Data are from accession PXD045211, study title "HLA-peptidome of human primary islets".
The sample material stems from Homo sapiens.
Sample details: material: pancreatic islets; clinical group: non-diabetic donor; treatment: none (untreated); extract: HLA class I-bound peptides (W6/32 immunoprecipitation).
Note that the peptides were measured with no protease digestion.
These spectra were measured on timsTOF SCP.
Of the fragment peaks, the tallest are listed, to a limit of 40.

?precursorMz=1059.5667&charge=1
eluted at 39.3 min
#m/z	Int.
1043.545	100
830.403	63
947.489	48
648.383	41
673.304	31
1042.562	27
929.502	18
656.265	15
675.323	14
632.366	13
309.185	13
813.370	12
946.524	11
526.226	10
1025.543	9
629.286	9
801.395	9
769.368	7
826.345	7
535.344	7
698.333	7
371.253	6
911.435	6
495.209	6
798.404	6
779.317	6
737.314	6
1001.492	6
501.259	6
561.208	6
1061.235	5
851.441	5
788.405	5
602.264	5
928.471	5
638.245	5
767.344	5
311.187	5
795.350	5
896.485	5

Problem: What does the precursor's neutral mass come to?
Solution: The value is 1058.559 Da, the product of (m/z − 1.00728) and 1.

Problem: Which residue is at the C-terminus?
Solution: L/I (leucine or isoleucine).

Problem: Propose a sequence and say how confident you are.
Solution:
- NPAENFRVL, 99%

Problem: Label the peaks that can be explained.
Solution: [(648.383, "y5"), (673.304, "b6"), (1042.562, "p-17"), (656.265, "b6-17"), (526.226, "b5"), (911.435, "b8-17"), (928.471, "b8")]